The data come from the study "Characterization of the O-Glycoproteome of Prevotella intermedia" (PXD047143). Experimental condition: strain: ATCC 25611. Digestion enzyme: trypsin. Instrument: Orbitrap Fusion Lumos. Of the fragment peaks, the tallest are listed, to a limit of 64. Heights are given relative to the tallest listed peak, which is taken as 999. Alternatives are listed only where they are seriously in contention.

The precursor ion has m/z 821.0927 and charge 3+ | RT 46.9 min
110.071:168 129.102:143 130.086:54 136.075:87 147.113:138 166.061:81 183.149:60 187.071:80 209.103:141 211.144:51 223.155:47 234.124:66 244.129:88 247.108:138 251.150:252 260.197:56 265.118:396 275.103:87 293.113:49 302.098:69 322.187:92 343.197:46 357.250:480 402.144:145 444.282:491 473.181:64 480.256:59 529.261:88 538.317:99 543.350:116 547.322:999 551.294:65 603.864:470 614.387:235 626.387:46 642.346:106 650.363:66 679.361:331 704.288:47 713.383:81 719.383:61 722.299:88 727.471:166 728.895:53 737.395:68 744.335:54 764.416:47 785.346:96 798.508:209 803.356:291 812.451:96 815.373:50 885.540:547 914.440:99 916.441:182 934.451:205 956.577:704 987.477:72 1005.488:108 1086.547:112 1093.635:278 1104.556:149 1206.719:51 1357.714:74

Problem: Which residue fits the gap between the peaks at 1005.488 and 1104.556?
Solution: Subtraction gives 99.068, which matches the residue mass of valine (V) (99.068).

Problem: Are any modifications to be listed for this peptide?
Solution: Yes, it is modified: trioxidation on C11.

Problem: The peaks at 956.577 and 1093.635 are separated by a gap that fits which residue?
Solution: Observed difference: 137.058. Matching residue: histidine (H). Residue mass: 137.059.

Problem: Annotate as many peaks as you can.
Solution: imm H 110.071; y1-H2O 129.102; y1-NH3 130.086; imm Y 136.075; y1 147.113; int PL-CO 183.149; int GE 187.071; int HA 209.103; int PL 211.144; int IH-CO 223.155; int DK 244.129; int IH 251.150; y2 260.197; a2 265.118; b2-H2O 275.103; b2 293.113; int GED 302.098; int IHA 322.187; int DKV 343.197; y3 357.250; int C(+47.98)IH 402.144; y4 444.282; int C(+47.98)IHA 473.181; y11-H2O 2+ 538.317; y5 543.350; y11 2+ 547.322; y12 2+ 603.864; y6 614.387; y13 2+ 679.361; b6-H2O 704.288; b6 722.299; y7 727.471; y14 2+ 728.895; y15 2+ 764.416; y8 798.508; b7-H2O 803.356; y9 885.540; b8-H2O 916.441; b8 934.451; y10 956.577; b9-H2O 987.477; b9 1005.488; b10-H2O 1086.547; y11 1093.635; b10 1104.556; y12 1206.719; y13 1357.714

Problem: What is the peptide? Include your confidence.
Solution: EYGEDKVIAVC(+47.98)IHASALAVSPLK
Reliability: 90%